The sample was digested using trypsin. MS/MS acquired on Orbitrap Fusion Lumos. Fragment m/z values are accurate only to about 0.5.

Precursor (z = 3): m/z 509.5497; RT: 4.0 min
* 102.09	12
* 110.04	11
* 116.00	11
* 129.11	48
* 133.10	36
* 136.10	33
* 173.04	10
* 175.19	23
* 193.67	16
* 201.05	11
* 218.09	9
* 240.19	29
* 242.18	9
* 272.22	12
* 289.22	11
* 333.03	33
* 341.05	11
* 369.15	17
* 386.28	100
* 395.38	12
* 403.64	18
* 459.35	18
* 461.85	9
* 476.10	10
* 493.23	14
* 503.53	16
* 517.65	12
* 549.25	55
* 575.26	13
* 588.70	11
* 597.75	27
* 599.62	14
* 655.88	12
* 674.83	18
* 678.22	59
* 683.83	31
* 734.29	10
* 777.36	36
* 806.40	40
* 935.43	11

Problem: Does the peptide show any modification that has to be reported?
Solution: Yes. To report: carbamidomethylation on C1 and carbamidomethylation on C4.

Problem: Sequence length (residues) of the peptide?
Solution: Length: 12 residues.

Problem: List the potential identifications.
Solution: C[Carbamidomethyl]GDC[Carbamidomethyl]VEKEYPNR
Assignment confidence: 99%

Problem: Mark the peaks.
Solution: y1 175.19, y2 289.22, y3 386.28, y3^2+ 193.67, y4 549.25, y5 678.22, y6 806.40, y6^2+ 403.64, y7 935.43, y8^2+ 517.65, y9^2+ 597.75, y11^2+ 683.83, b2 218.09, b3 333.03, b4 493.23, y2-NH3 272.22, y3-NH3 369.15, y7-H2O^2+ 459.35, y11-H2O^2+ 674.83, a1 133.10, parent-H2O^3+ 503.53, immonium Y 136.10

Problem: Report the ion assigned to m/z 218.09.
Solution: The ion observed at m/z 218.09 is b2. It represents the first 2 residues (CG), charge 1+.

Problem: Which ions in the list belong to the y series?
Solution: y1, y2, y3, y4, y5, y6, y7, y8, y9 and y11.